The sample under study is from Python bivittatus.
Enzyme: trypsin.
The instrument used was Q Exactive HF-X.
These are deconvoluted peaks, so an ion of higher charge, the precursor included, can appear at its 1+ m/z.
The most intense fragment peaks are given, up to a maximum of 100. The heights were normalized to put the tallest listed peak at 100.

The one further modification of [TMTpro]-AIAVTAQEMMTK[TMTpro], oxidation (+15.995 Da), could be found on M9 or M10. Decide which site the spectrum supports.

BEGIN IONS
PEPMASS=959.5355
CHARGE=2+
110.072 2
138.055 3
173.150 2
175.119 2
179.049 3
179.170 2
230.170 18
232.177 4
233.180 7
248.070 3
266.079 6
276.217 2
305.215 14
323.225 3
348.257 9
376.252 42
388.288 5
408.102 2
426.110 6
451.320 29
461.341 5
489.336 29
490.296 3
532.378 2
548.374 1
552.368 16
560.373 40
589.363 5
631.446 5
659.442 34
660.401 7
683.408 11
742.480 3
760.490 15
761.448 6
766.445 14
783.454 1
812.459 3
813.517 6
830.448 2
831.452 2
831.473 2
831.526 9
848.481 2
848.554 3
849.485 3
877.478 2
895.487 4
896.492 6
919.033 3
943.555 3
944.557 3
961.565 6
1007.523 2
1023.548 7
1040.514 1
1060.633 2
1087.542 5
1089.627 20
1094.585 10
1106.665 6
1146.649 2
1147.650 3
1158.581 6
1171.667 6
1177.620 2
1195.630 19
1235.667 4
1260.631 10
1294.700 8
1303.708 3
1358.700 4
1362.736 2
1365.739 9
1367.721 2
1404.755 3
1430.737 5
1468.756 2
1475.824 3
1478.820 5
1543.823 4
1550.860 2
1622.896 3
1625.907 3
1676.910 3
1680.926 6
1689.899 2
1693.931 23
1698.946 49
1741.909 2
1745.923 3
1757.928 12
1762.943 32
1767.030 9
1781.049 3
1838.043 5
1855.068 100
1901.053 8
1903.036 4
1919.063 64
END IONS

Placement on M9 fits y3 at 683.408 and b9 at 1235.667; placement on M10 does not. M9 carries the modification: [TMTpro]-AIAVTAQEM[Oxidation]MTK[TMTpro].

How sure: 99%
Peaks accounted for:
m/z 376.252: b1
m/z 560.373: b3
m/z 659.442: b4
m/z 489.336: b2
m/z 451.320: y1
m/z 1195.630: y8-CH4SO
m/z 552.368: y2
m/z 760.490: b5
m/z 766.445: y4-CH4SO
m/z 305.215: tag ion
m/z 683.408: y3
m/z 1094.585: y7-CH4SO
m/z 1365.739: y10-CH4SO
m/z 831.526: b6
m/z 348.257: a1
m/z 1294.700: y9-CH4SO
m/z 1023.548: y6-CH4SO
m/z 1158.581: y7
m/z 813.517: b6-H2O
m/z 1171.667: b9-CH4SO
m/z 1478.820: y11-CH4SO
m/z 461.341: a2
m/z 631.446: a4
m/z 1087.542: y6
m/z 1235.667: b9
m/z 895.487: y5-CH4SO
m/z 1358.700: y9
m/z 742.480: b5-H2O
m/z 532.378: a3
m/z 830.448: y4